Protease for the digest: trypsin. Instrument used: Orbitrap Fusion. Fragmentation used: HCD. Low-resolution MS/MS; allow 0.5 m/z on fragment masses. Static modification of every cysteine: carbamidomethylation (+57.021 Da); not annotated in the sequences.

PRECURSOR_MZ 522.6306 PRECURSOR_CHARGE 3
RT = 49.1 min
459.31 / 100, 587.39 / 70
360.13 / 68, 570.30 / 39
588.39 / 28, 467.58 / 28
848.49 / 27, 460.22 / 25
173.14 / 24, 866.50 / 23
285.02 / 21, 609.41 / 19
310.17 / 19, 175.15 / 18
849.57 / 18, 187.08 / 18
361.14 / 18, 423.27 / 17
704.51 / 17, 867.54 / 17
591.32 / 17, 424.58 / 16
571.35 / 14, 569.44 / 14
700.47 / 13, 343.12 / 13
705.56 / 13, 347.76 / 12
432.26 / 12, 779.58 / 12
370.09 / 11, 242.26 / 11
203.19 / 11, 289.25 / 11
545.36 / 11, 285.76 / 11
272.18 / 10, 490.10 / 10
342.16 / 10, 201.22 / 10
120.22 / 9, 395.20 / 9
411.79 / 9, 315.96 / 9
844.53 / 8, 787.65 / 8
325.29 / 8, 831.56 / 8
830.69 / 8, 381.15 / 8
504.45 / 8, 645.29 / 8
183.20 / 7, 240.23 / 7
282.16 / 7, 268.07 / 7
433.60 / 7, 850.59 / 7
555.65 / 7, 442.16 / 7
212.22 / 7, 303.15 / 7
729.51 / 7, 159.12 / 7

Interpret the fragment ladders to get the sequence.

The uncharged mass of the precursor at m/z 522.6306 (3+) is 1564.870 Da.

y ladder as read from the C-terminus, with water plus a proton (19.018) as the base:
y1 175.15: +156.13 = R
y2 289.25: +114.10 = N
y3 360.13: +70.88 = A
y4 459.31: +99.18 = V
y5 587.39: +128.08 = K/Q
y6 700.47: +113.08 = L/I
y8 844.53: +144.06 = possibly G + S (order not shown)
Remaining mass between the last y ion and MH+: 721.35 = a gap of unknown composition

b fragments, read from the N-terminus, starting with one proton (1.007):
b2 173.14: +172.13 = possibly A + T, or D + G (order not shown)
b3 310.17: +137.03 = H
b4 423.27: +113.10 = L/I
b 609.41: +186.14 = possibly W, or A + D, or E + G, or S + V (order not shown)
b 779.58: +170.17 = possibly A + V, or G + L/I (order not shown)
b 866.50: +86.92 = S

Across the two ladders, b 609.41 to the complement of y 844.53: 112.94 = L/I
Across the two ladders, b 779.58 to the complement of y 844.53: 57.23 = G

Together the steps give <gap 172.13>HL<gap 186.14>LGSL(K/Q)VANR, with each open stretch written as its mass. Each L may be isoleucine.

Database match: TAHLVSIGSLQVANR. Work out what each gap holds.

172.13: TA, 172.085 by calculation
186.14: VS, 186.100 by calculation
The whole peptide comes to 1564.869 Da, against 1564.870 measured.

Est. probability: 0.99
Fragment assignments: b2 173.14, y1 175.15, b4^2 212.22, y2-NH3 272.18, a3 282.16, y2 289.25, b3 310.17, y3 360.13, y3 M+1 361.14, b4 423.27, y4 459.31, y4 M+1 460.22, b11-H2O^2 545.36, y5-NH3 570.30, y5-NH3 M+1 571.35, y5 587.39, y5 M+1 588.39, b6-H2O 591.32, b6 609.41, y6 700.47, b8 779.58, y8 844.53, b9-H2O 848.49, b9-H2O M+1 849.57, b9 866.50